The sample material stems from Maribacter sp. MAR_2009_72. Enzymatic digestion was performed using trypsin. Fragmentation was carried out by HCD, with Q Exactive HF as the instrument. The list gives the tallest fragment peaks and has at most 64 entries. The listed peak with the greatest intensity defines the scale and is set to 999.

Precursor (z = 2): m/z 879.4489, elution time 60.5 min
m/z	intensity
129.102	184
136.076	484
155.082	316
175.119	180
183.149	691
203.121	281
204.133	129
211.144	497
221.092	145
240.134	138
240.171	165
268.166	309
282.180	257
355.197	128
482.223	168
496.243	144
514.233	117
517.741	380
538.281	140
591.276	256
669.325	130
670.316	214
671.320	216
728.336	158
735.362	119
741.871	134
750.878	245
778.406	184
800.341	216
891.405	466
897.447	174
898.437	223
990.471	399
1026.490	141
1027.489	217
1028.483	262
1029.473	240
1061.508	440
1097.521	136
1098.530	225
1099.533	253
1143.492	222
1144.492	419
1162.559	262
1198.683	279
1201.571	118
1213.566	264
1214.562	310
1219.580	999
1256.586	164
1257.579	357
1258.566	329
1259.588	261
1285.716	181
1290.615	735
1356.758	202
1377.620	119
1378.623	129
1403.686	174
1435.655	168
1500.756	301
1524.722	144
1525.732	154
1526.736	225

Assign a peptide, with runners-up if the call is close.
GSLPLAGTAVYMTAYSR
Assignment confidence: 90%
Other candidates: GSLPLAGTAVYM(ox)TAFSR (10%)
The fragments do not clearly separate these candidates.

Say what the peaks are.
y1 = 175.119, y4 = 496.243, y6 = 728.336, y7 = 891.405, y8 = 990.471, y9 = 1061.508, y10 = 1162.559, y11 = 1219.580, y12 = 1290.615, y13 = 1403.686, y14 = 1500.756, y14 2+ = 750.878, b4 = 355.197, y11-H2O = 1201.571, y14-H2O 2+ = 741.871, b3-H2O = 240.134, internal PLA = 282.180, imm(Y) = 136.076

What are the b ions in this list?
b4.